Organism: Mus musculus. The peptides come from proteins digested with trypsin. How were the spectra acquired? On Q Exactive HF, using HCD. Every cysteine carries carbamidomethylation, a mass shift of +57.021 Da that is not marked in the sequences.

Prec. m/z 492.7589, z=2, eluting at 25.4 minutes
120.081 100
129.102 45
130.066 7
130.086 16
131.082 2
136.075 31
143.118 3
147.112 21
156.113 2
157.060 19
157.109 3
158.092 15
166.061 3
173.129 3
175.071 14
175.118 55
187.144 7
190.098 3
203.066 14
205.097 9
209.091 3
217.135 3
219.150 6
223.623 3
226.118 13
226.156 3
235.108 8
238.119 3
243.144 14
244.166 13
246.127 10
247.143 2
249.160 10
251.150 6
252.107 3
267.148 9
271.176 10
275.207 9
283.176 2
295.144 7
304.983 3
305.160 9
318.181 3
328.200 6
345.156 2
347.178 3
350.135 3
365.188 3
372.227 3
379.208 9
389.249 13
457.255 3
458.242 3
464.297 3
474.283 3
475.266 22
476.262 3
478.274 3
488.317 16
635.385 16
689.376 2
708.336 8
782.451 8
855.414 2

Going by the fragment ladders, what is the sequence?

For precursor m/z 492.7589 and charge 2+: neutral mass 983.503 Da.

The y ladder begins at 19.018 (water plus a proton) and is read from the C-terminus:
y1 147.112: +128.094 = K
y2 275.207: +128.095 = K
y3 389.249: +114.042 = N
y4 488.317: +99.068 = V
y5 635.385: +147.068 = F
y6 782.451: +147.066 = F
Gap from the last y ion to MH+: 202.06 = a gap (could be A + M, or D + S, in either order)

Reading the b ions from the N-terminus, with a proton (1.007) as the start:
b2 203.066: +202.059 = a gap (could be A + M, or D + S, in either order)
b3 350.135: +147.069 = F

These singly charged ions give only part of the sequence: [gap 202.059]FFVNKK.

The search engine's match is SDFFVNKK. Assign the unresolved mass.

SD weighs 202.059, for the gap of 202.059.
Total: 983.508 Da calculated, 983.503 Da from the precursor.

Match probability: 99%
Fragment annotation: 147.112 is y1, 275.207 is y2, 389.249 is y3, 488.317 is y4, 635.385 is y5, 782.451 is y6, 203.066 is b2, 350.135 is b3, 129.102 is y1-H2O, 130.086 is y1-NH3, 372.227 is y3-NH3, 175.071 is a2, 120.081 is imm. F